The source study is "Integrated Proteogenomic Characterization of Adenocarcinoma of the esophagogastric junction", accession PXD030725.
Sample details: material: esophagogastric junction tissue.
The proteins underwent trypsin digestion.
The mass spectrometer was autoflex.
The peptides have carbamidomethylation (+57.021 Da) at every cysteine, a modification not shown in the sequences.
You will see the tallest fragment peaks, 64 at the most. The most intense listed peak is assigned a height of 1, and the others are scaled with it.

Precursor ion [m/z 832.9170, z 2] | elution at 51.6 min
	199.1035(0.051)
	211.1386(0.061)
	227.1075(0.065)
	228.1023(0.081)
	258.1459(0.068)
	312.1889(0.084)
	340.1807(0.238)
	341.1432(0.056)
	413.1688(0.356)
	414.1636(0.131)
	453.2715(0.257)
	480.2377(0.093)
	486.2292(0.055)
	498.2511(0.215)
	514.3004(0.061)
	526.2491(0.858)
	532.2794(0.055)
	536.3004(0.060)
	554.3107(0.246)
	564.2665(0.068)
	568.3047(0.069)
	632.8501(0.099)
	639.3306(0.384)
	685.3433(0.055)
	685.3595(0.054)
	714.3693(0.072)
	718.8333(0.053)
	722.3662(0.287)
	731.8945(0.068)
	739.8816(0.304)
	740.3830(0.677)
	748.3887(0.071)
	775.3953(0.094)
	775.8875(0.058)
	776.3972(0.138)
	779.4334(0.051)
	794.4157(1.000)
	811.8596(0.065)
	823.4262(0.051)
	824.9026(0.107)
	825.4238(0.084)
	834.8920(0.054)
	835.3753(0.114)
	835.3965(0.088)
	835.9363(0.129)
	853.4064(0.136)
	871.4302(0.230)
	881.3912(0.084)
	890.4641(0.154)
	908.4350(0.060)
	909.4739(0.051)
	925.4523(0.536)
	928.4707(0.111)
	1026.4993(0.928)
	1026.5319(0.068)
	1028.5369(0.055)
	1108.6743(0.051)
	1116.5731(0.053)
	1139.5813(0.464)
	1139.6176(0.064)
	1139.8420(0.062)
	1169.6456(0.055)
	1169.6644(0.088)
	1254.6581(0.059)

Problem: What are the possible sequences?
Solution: DAPEIITMPENLGHK
Est. probability: 99%

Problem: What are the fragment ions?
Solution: [(794.4157, "y7"), (1026.4993, "y9"), (526.2491, "b5"), (740.3830, "b7"), (925.4523, "y8"), (1139.5813, "y10"), (639.3306, "b6"), (413.1688, "b4"), (739.8816, "y13++"), (722.3662, "b7-H2O"), (453.2715, "int PEII"), (871.4302, "b8"), (498.2511, "a5"), (776.3972, "y7-H2O"), (853.4064, "b8-H2O"), (775.3953, "y14++"), (908.4350, "y8-NH3"), (341.1432, "int PEN"), (685.3595, "int PEIITM")]